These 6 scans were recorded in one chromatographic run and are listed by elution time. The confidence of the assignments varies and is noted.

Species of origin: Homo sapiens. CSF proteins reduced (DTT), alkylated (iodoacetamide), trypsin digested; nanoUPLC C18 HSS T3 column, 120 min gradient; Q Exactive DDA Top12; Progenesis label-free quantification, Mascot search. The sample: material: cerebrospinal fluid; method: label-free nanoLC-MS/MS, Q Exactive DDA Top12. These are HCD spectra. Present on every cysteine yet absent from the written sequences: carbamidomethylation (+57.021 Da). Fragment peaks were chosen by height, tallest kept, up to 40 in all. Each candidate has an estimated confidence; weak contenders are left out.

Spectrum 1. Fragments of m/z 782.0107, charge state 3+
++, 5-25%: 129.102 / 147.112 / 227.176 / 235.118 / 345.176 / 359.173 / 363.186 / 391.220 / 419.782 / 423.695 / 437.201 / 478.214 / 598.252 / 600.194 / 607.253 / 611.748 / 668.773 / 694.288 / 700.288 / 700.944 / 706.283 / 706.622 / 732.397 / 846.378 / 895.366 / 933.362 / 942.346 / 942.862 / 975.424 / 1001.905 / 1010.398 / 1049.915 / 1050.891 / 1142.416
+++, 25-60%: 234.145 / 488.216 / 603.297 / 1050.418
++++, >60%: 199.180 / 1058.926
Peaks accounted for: 147.112 (y1), 234.145 (y2), 363.186 (y3), 478.214 (y4), 607.253 (y5), 694.288 (y6), 895.366 (y8), 1142.416 (y10), 1010.398 (y17^2), 1058.926 (y18^2), 706.283 (y18^3), 227.176 (b2), 129.102 (y1-H2O), 345.176 (y3-H2O), 933.362 (y16-NH3^2), 1049.915 (y18-H2O^2), 1050.418 (y18-NH3^2), 199.180 (a2), 235.118 (int. PH), 391.220 (int. PHR), 603.297 (int. PHRPD), 706.622 (y18^3 M+1)
Putative peptide: ILPHRPDNEESCNSSEDESK as its M+1 isotope
Confidence in the match: 90%
Other candidates: n/a

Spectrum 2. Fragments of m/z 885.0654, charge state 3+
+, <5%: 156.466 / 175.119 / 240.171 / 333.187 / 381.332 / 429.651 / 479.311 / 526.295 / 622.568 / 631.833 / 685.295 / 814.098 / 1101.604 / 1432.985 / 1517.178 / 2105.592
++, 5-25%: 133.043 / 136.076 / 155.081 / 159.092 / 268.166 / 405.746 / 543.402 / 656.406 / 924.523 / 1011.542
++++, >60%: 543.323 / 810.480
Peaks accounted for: 175.119 (y1), 333.187 (y3), 543.323 (y5), 656.406 (y6), 810.480 (y8), 405.746 (y8^2), 924.523 (y9), 526.295 (y5-NH3), 155.081 (int. PG), 268.166 (int. PGI), 133.043 (immonium C(cam)), 136.076 (immonium Y), 159.092 (immonium W)
Putative peptide: WSGQTAICDN[Deamidated]GAGYCSNPGIPIGTR
Confidence in the match: 80%
Other candidates: WSGQ[Deamidated]TAICDNGAGYCSNPGIPIGTR - 10%; other - 10%

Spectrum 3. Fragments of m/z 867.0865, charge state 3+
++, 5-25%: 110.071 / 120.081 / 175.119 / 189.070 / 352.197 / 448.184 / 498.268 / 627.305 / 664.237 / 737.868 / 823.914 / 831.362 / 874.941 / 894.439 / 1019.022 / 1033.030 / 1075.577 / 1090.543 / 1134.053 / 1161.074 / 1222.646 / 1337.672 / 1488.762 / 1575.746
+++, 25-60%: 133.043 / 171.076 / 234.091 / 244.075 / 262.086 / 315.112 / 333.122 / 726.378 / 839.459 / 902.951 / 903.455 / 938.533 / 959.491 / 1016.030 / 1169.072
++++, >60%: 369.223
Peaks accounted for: 175.119 (y1), 369.223 (y3), 498.268 (y4), 627.305 (y5), 726.378 (y6), 839.459 (y7), 938.533 (y8), 1075.577 (y9), 1222.646 (y10), 1337.672 (y11), 737.868 (y12^2), 823.914 (y14^2), 902.951 (y16^2), 959.491 (y17^2), 1033.030 (y18^2), 1169.072 (y21^2), 262.086 (b2), 333.122 (b3), 352.197 (y3-NH3), 894.439 (y16-NH3^2), 244.075 (b2-H2O), 315.112 (b3-H2O), 664.237 (b6-NH3), 133.043 (a1), 234.091 (a2), 110.071 (immonium H), 120.081 (immonium F), 903.455 (y16^2 M+1)
Putative peptide: CTASNFLGTATHDFHVIVEEPPR as its M+1 isotope
Confidence in the match: 85%
Other candidates: CTASN[Deamidated]FLGTATHDFHVIVEEPPR - 5%

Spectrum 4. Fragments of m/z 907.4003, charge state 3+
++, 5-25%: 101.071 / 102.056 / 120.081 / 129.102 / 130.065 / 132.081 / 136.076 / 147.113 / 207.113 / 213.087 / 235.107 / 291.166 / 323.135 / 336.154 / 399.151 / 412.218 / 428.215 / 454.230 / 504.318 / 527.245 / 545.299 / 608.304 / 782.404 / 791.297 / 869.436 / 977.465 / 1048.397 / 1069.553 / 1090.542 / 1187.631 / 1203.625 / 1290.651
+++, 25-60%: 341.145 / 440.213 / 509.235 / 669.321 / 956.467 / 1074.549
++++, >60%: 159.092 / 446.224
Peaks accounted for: 147.113 (y1), 291.166 (y3), 454.230 (y4), 669.321 (y6), 782.404 (y7), 869.436 (y8), 956.467 (y9), 1069.553 (y10), 129.102 (y1-H2O), 399.151 (b4-H2O), 102.056 (a1), 101.071 (immonium Q), 120.081 (immonium F), 136.076 (immonium Y), 159.092 (immonium W)
Putative peptide: EGETPGNFMEDEQWLSSISQYSGK as its M+1 isotope
Confidence in the match: 90%
Other candidates: n/a

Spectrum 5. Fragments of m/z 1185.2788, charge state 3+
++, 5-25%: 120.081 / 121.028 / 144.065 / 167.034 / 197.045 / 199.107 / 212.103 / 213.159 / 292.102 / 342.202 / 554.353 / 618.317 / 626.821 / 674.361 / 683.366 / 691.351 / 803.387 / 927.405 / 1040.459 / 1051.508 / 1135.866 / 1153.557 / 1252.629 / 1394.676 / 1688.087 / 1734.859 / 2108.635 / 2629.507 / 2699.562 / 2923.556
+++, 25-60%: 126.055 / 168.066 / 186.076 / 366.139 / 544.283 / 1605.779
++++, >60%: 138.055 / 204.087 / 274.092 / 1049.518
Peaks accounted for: 544.283 (y5), 691.351 (y6), 1049.518 (y9), 1394.676 (y12), 1605.779 (y14), 803.387 (y14^2), 927.405 (b9), 1153.557 (b11), 1252.629 (b12), 626.821 (b12^2), 683.366 (b13^2), 618.317 (b12-NH3^2), 674.361 (b13-H2O^2), 342.202 (int. DLL), 120.081 (immonium F)
Putative peptide: GTSQLHGMDLLVLLDLIGAPNPTFPNFFPNSAR as its M+1 isotope
Confidence in the match: 90%
Other candidates: n/a

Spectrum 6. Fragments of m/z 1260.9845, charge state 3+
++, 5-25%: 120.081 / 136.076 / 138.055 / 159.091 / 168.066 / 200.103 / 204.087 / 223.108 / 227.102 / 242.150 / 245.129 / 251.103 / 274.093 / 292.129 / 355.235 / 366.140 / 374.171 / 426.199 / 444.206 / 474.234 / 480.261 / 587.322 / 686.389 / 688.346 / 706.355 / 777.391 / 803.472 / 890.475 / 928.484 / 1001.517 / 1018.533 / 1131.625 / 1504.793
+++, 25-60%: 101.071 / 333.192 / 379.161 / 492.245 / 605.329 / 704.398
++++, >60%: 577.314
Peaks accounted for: 333.192 (y2), 480.261 (y3), 577.314 (y4), 706.355 (y5), 777.391 (y6), 890.475 (y7), 1018.533 (y8), 1131.625 (y9), 1504.793 (y12), 251.103 (b2), 379.161 (b3), 492.245 (b4), 605.329 (b5), 704.398 (b6), 803.472 (b7), 688.346 (y5-H2O), 1001.517 (y8-NH3), 474.234 (b4-H2O), 587.322 (b5-H2O), 686.389 (b6-H2O), 223.108 (a2), 200.103 (int. AQ), 227.102 (int. PE), 242.150 (int. QL), 245.129 (int. PF), 292.129 (int. YQ), 355.235 (int. QLL), 374.171 (int. PEF), 444.206 (int. VENT), 101.071 (immonium Q), 120.081 (immonium F), 136.076 (immonium Y), 159.091 (immonium W)
Putative peptide: SYQLLVVENTVEVAQFINNNPEFLQLAEPFWK as its M+1 isotope
Confidence in the match: 85%
Other candidates: other - 15%